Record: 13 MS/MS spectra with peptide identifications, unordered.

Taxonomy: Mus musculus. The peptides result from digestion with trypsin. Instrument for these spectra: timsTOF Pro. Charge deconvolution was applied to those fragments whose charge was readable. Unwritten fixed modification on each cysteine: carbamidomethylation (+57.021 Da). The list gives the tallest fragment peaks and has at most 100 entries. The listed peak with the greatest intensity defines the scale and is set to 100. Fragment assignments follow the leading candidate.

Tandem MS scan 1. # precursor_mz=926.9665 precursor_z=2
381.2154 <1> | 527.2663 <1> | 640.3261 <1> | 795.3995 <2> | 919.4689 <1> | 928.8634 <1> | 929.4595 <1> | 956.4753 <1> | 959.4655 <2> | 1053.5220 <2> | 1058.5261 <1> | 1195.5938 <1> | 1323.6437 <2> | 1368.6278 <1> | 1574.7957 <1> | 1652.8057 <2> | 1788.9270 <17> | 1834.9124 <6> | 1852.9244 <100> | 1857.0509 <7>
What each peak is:
ion	m/z
y3	381.2154
b6-H2O	640.3261
b7	795.3995
y8	959.4655
y9	1058.5261
y10	1195.5938
y11	1323.6437
y14	1652.8057
prec	1852.9244
Possible identities:
* SITVEQHVGNIFM(+15.99)FSK - 90%
Mods: oxidation on M13; Protein's organism: Mus musculus

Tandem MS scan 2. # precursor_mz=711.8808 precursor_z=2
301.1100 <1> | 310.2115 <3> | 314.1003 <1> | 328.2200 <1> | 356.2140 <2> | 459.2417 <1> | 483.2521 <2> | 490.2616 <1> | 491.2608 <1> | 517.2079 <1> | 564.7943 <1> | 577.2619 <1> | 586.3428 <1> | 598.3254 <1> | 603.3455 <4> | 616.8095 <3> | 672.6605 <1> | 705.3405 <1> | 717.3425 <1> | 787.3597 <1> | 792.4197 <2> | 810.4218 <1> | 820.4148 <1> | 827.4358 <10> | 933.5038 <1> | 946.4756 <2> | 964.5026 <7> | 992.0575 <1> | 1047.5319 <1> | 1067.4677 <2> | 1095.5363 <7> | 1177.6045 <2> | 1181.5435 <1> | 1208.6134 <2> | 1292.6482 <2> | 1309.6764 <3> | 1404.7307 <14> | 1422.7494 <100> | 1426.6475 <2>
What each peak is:
ion	m/z
b3-H2O	310.2115
b3	328.2200
y5	490.2616
y6	603.3455
a7	792.4197
y8-NH3	810.4218
b7	820.4148
y8	827.4358
b8	933.5038
y9-H2O	946.4756
y9	964.5026
b9	1047.5319
y10	1095.5363
y11	1208.6134
y12-NH3	1292.6482
y12	1309.6764
prec	1422.7494
Possible identities:
* LTIMHSHINGATK - 99%
Mods: none; Protein's organism: Mus musculus

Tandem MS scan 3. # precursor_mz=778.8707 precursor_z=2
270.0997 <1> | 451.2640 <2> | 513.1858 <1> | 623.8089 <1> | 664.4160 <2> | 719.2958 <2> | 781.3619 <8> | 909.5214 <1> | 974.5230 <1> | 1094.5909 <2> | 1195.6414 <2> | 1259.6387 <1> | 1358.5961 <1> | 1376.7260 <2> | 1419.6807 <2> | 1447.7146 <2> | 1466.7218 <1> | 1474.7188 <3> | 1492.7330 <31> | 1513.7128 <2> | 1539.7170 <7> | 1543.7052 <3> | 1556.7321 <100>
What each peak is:
ion	m/z
a2	270.0997
y3	451.2640
b4	513.1858
y7-CH4SO	909.5214
y10-CH4SO	1195.6414
y10	1259.6387
y11	1419.6807
prec	1556.7321
Possible identities:
* HCTNAYM(+15.99)LVYIR - 90%
Mods: oxidation on M7; Protein's organism: Mus musculus

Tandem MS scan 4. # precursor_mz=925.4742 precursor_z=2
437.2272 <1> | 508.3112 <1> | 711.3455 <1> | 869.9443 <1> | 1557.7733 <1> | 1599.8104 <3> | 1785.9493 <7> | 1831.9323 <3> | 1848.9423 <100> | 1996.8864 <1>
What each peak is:
ion	m/z
b3	437.2272
y4	508.3112
b5	711.3455
y13	1599.8104
Possible identities:
* LHWHHLM(+15.99)SNGIITFK - 90%
Mods: oxidation on M7; Protein's organism: Mus musculus

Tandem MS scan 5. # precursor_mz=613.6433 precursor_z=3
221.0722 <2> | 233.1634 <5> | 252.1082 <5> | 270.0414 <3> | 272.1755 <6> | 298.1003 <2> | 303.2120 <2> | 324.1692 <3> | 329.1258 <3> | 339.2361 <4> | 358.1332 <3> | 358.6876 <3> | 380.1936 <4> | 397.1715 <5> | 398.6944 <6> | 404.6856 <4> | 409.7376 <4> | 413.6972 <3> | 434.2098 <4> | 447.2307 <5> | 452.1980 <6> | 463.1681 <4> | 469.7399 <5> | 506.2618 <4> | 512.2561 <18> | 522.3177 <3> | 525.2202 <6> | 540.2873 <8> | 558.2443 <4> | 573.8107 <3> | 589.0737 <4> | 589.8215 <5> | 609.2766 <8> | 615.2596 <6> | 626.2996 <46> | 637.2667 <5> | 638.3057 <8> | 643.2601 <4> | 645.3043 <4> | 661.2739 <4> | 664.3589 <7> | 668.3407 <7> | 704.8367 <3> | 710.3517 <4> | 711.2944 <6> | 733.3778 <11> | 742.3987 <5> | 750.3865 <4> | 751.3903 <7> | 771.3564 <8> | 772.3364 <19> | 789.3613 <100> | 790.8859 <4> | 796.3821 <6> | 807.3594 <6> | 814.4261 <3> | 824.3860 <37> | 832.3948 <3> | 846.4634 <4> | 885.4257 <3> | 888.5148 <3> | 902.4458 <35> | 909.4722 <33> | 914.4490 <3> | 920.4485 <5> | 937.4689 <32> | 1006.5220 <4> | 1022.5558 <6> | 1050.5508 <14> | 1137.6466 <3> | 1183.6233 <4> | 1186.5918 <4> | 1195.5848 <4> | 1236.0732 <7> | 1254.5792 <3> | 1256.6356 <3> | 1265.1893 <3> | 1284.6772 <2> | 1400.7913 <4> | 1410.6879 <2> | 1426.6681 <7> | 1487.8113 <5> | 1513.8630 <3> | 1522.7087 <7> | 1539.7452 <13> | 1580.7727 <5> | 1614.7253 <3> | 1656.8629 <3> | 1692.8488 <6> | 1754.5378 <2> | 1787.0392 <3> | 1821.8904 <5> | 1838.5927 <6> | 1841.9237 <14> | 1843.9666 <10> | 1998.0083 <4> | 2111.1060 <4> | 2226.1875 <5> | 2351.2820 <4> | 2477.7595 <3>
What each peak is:
ion	m/z
int(HN)	252.1082
a2	272.1755
b5-NH3++	324.1692
y5	512.2561
int(LHNC)	525.2202
y6-NH3	609.2766
y6	626.2996
y11++	645.3043
b5	664.3589
y7-NH3	772.3364
y7	789.3613
b6-NH3	807.3594
b6	824.3860
y8-NH3	885.4257
y8	902.4458
a7	909.4722
b7-NH3	920.4485
b7	937.4689
a8	1022.5558
b8	1050.5508
y12	1426.6681
y13-NH3	1522.7087
y13	1539.7452
Possible identities:
* WILHNCIIYNGGNHK - 99%
Mods: only the fixed ones; Protein's organism: Mus musculus

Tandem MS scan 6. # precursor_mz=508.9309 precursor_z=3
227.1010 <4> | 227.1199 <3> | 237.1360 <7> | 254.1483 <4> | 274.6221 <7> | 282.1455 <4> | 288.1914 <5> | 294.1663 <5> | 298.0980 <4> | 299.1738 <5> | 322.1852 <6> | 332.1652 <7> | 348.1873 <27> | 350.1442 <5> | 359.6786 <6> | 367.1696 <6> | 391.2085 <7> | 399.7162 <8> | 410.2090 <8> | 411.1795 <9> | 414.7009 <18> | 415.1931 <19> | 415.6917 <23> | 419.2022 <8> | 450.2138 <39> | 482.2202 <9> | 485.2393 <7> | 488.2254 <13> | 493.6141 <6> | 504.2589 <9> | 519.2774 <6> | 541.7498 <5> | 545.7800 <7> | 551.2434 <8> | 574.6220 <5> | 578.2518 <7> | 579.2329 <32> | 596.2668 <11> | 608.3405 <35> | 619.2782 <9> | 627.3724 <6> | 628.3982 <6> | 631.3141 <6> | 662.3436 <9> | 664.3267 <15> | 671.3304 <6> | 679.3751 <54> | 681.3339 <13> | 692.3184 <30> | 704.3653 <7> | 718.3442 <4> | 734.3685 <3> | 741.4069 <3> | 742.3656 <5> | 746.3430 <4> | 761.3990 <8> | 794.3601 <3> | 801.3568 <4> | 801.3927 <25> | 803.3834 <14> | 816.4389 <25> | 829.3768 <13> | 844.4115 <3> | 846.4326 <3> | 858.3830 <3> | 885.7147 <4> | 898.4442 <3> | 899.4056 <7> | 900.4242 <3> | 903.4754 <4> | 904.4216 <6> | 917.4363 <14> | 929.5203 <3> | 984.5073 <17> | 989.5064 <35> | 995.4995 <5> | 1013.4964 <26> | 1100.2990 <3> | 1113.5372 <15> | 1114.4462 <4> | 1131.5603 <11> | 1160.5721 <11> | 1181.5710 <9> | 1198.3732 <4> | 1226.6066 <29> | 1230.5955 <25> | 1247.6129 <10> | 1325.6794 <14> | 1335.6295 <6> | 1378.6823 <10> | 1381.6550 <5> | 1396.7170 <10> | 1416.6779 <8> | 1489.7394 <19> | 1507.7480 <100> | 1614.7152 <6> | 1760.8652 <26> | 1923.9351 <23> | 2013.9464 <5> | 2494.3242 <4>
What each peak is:
ion	m/z
int(VH)	237.1360
b3-NH3	282.1455
int(HC)	298.0980
b3	299.1738
int(IHA)	322.1852
y3	348.1873
y7-H2O++	399.7162
int(HCI)	411.1795
b7-H2O++	414.7009
b7-NH3++	415.1931
b4-NH3	419.2022
b8-H2O++	450.2138
int(CIHA)	482.2202
b5-H2O	578.2518
b5-NH3	579.2329
b5	596.2668
y5	608.3405
y6-NH3	662.3436
y6	679.3751
b12-NH3++	681.3339
b6-NH3	692.3184
y7	816.4389
b7-NH3	829.3768
b8-NH3	900.4242
b8	917.4363
y8	929.5203
b9-NH3	1013.4964
b10-NH3	1160.5721
y10	1226.6066
b11-NH3	1247.6129
y11	1325.6794
b12	1378.6823
y12	1396.7170
Possible identities:
* QAVHCIHAIFSNK - 99%
Mods: only the fixed ones; Protein's organism: Mus musculus

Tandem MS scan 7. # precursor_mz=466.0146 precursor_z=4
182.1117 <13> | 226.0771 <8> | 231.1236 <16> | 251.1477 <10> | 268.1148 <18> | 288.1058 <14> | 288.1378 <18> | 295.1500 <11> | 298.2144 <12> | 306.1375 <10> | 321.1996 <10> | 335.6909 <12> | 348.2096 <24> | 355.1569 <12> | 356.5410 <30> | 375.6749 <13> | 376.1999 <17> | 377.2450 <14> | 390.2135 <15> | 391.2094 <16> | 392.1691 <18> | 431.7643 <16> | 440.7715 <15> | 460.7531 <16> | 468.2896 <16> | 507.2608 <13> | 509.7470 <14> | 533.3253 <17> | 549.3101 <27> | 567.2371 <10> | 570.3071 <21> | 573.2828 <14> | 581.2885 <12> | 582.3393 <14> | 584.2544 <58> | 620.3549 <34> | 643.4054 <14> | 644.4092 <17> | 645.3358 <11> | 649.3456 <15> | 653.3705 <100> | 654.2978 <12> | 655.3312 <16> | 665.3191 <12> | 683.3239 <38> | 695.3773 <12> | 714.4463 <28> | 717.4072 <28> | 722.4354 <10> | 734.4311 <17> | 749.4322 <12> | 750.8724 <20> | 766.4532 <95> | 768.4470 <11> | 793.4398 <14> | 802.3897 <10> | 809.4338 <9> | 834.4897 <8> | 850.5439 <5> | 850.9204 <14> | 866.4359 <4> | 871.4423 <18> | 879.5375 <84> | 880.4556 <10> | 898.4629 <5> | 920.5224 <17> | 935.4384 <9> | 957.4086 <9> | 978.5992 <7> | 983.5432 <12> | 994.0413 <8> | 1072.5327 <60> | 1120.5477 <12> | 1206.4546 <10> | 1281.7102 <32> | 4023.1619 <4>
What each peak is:
ion	m/z
a3	295.1500
y4	468.2896
y10++	533.3253
y5	582.3393
b6	584.2544
y6	653.3705
a7	655.3312
b7-H2O	665.3191
b7	683.3239
y7-NH3	749.4322
y7	766.4532
y8	879.5375
y9	978.5992
Possible identities:
* GHQGFGVLSVILANHAIK - 99%
Mods: none; Protein's organism: Mus musculus

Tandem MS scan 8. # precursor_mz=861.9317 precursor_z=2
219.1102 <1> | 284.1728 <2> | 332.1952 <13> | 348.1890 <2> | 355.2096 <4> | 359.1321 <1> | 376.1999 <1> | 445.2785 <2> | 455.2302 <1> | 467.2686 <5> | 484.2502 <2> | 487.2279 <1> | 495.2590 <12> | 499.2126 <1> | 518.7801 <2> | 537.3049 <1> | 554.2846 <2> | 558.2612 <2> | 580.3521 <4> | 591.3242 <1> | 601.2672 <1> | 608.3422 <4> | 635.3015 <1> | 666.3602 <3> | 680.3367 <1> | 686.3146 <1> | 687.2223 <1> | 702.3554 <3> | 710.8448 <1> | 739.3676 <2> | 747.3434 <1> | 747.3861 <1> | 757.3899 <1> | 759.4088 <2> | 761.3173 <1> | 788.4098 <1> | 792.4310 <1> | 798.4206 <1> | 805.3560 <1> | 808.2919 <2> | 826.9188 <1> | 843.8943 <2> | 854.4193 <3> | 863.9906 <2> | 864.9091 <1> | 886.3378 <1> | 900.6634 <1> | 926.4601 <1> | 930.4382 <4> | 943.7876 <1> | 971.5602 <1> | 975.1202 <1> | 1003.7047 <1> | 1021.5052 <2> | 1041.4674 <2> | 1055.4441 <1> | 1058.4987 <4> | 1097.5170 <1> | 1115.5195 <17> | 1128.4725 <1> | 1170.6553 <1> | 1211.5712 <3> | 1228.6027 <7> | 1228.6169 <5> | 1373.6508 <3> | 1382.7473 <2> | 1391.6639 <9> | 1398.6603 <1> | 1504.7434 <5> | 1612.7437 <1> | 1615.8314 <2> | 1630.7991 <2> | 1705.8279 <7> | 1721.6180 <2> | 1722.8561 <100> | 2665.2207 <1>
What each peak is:
ion	m/z
b2	219.1102
y2	284.1728
b3	332.1952
y3	355.2096
y4	484.2502
b4	495.2590
int(FLYL)	537.3049
y10++	558.2612
b5	608.3422
y6	702.3554
y8	930.4382
b9	1021.5052
y9-NH3	1041.4674
y9	1058.4987
y10-H2O	1097.5170
y10	1115.5195
y11-NH3	1211.5712
y11	1228.6027
y12-H2O	1373.6508
y12	1391.6639
y13	1504.7434
prec	1722.8561
Possible identities:
* AFLYLGQNNFAEAHK - 99%
Mods: none; Protein's organism: Mus musculus

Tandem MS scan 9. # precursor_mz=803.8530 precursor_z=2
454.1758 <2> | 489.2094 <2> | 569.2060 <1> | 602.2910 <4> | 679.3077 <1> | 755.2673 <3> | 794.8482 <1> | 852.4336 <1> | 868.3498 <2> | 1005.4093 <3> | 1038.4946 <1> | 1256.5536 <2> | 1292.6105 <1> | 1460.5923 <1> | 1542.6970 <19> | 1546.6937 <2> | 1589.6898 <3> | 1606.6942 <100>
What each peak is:
ion	m/z
y3	454.1758
b4	489.2094
y4	569.2060
b5	602.2910
y6	755.2673
prec-H2O++	794.8482
b7	852.4336
y7	868.3498
y8	1005.4093
b9	1038.4946
b12	1460.5923
prec	1606.6942
Possible identities:
* YSTHLHLADDCM(+15.99)K - 90%
Mods: oxidation on M12; Protein's organism: Mus musculus

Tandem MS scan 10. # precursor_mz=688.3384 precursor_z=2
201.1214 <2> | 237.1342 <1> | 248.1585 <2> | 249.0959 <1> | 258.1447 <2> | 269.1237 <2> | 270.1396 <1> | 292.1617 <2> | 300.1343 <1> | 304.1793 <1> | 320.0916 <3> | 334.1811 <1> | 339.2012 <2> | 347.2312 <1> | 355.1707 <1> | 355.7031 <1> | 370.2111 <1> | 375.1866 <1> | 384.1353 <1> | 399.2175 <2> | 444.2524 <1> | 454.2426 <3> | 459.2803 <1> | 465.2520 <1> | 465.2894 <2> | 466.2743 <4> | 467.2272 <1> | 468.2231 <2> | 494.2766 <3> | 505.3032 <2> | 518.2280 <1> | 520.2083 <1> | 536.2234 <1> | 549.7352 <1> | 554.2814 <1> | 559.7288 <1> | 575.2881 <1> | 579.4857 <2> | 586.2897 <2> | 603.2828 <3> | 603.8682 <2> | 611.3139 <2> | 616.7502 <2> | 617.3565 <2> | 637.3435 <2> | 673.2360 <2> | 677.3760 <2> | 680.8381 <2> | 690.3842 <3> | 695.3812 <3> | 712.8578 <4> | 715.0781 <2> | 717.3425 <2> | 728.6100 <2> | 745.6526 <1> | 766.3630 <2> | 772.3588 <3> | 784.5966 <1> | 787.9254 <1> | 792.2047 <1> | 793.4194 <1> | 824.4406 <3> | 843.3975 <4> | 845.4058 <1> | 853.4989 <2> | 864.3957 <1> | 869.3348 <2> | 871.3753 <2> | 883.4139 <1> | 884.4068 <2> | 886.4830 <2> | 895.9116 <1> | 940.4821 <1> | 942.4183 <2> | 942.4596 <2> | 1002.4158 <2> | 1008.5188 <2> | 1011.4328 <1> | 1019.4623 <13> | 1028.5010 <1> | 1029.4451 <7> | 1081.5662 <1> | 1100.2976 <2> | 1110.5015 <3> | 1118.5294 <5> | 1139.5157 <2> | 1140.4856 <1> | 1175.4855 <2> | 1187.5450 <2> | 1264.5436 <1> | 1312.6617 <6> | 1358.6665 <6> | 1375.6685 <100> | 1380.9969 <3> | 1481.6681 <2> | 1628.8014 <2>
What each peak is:
ion	m/z
y2	248.1585
b3	258.1447
b4-H2O	339.2012
y3	347.2312
a5	466.2743
b5	494.2766
y5	505.3032
y11++	603.2828
y8-H2O	864.3957
b8	871.3753
b9	942.4183
b10-H2O	1011.4328
y9	1019.4623
b10	1029.4451
b11-H2O	1110.5015
y10	1118.5294
y11-H2O	1187.5450
prec	1375.6685
Possible identities:
* GLSVHMDMASVTK - 99%
Mods: none; Protein's organism: Mus musculus

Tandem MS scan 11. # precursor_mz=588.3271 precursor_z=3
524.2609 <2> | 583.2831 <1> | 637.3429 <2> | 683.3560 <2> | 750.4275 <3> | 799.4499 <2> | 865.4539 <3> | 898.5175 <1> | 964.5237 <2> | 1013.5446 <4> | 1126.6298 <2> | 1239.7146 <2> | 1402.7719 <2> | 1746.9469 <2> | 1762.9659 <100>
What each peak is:
ion	m/z
y3	524.2609
y4	637.3429
b7-NH3	683.3560
y5	750.4275
b8	799.4499
y6	865.4539
b9	898.5175
y7	964.5237
b10	1013.5446
b11	1126.6298
b12	1239.7146
b13	1402.7719
prec	1762.9659
Possible identities:
* RRGSGSVVVDLLYWR - 90%
Mods: none; Protein's organism: Mus musculus

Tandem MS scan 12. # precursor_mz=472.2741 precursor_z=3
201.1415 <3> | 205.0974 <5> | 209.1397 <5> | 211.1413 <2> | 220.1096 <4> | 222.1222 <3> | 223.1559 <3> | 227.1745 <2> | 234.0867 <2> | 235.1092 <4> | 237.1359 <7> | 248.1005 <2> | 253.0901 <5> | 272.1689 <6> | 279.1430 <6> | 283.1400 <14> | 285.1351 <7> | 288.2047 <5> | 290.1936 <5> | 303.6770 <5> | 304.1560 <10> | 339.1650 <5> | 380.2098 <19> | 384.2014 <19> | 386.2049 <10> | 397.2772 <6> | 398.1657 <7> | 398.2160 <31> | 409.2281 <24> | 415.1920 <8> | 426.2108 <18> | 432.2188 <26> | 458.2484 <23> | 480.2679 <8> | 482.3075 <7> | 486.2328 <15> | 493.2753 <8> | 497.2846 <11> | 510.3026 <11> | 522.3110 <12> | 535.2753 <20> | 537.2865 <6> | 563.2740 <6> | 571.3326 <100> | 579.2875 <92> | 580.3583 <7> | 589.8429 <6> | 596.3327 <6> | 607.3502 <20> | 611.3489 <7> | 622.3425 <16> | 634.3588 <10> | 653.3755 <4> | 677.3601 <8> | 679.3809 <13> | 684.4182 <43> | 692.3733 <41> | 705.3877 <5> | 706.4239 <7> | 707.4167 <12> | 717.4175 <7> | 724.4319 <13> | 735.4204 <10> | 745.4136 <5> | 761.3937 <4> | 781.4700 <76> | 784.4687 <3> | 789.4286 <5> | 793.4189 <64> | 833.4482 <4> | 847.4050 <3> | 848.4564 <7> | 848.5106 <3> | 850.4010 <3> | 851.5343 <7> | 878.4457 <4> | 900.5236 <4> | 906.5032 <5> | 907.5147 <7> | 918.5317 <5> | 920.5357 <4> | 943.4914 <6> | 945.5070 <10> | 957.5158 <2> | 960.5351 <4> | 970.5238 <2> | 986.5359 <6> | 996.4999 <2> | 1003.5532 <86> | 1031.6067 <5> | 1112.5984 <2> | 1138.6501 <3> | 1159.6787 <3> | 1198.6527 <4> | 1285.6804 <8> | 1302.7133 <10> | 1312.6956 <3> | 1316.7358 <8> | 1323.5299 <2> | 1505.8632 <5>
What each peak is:
ion	m/z
a2	209.1397
b2	237.1359
y2	272.1689
b3	384.2014
int(HFL)	398.2160
y3	458.2484
b4	497.2846
int(PLLW)	510.3026
int(HFLH)	535.2753
y4	571.3326
y9++	589.8429
y5	684.4182
y6	781.4700
y7	918.5317
y8	1031.6067
Possible identities:
* VHFLHPLLWPR - 99%
Mods: none; Protein's organism: Mus musculus

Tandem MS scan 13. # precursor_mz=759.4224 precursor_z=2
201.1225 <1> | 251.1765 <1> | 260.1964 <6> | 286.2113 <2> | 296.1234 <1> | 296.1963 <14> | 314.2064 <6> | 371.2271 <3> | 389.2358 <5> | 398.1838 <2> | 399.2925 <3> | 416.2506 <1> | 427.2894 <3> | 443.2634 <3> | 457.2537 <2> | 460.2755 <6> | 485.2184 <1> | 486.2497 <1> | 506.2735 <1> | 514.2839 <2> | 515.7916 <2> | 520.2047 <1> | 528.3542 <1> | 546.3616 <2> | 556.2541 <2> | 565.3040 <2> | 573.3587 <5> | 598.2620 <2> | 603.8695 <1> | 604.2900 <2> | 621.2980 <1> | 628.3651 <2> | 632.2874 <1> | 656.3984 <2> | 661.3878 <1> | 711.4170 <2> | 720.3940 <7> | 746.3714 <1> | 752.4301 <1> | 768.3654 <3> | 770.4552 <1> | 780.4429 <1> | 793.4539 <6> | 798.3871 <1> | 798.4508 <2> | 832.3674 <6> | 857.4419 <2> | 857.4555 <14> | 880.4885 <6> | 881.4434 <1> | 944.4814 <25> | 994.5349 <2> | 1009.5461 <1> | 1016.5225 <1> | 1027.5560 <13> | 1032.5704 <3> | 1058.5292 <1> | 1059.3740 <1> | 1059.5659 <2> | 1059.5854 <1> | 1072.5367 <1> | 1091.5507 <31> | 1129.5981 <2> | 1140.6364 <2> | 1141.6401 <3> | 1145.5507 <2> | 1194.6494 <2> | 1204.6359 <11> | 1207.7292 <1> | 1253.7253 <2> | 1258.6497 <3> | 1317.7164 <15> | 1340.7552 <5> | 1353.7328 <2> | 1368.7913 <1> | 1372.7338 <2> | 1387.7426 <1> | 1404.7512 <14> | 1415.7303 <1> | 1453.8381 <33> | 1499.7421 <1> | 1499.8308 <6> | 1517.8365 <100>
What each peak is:
ion	m/z
b2	201.1225
y2	260.1964
a3	286.2113
b3-H2O	296.1963
b3	314.2064
y3-H2O	371.2271
y3	389.2358
int(HM(+15.99)L)	398.1838
a4	399.2925
b4	427.2894
y4	460.2755
int(SHM(+15.99)L)	485.2184
b10++	565.3040
y5	573.3587
y6-CH4SO	656.3984
b6	661.3878
y6	720.3940
a7	770.4552
b7-H2O	780.4429
y7-CH4SO	793.4539
b7	798.4508
y7	857.4555
y8-CH4SO	880.4885
y8	944.4814
y9-CH4SO	1027.5560
y9	1091.5507
b10	1129.5981
y10-CH4SO	1140.6364
y10-CH4SO 13C	1141.6401
b11-CH4SO	1194.6494
y10	1204.6359
y11-CH4SO	1253.7253
b11	1258.6497
y11	1317.7164
y12-CH4SO	1340.7552
b12-H2O	1353.7328
y12	1404.7512
prec	1517.8365
Possible identities:
* LSLIFSHM(+15.99)LAELK - 85%
* LSLIFSHM(+15.99)LAEIK - 10%
Mods: oxidation on M8